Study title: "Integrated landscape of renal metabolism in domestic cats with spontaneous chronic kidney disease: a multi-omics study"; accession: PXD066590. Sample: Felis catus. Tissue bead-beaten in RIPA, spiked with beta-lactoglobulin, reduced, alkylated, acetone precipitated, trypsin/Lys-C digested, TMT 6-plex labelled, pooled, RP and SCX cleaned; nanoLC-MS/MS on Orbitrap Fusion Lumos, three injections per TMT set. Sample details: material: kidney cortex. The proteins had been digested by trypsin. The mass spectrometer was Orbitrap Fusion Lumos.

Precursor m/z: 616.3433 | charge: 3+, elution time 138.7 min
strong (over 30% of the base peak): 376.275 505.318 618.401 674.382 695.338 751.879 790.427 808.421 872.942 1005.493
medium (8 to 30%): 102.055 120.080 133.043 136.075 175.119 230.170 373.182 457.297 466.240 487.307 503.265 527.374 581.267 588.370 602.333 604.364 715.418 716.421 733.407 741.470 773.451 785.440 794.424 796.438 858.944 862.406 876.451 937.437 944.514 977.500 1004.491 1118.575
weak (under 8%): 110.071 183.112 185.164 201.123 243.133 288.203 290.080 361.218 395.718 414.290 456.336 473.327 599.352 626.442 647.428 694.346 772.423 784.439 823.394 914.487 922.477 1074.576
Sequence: (+229.16)-GAVFEGLGNVASVELR - 99%
Modified residues: a TMT 6/10/11-plex tag on the N-terminus
Monoisotopic mass: 1846.0152 Da
Mass error: -3.8 ppm
Backbone bonds with an ion: 9 of 15
Source protein: Sensitization to ricin complex subunit 2 (C17orf75, A0ABI7XT14)
Species: Felis catus
Precursor neutral mass: 1846.008 Da
Order taken from the database: G1-V3, G8-N9, A11-E14
Ions assigned: {"y1": 175.119, "y2": 288.203, "y6": 674.382, "y7": 773.451, "y9": 944.514, "b3": 457.297, "b4": 604.364, "b5": 733.407, "b6": 790.427, "b9": 1074.576, "b6-H2O": 772.423, "immonium E": 102.055, "immonium F": 120.080, "intact tag": 230.170}
Another precursor seems to contribute: (+229.16)-AILVDLEPGTMDSVR [z=3] - y3 361.218, b2 414.290, b3 527.374, b4 626.442, b5 741.470, y8 862.406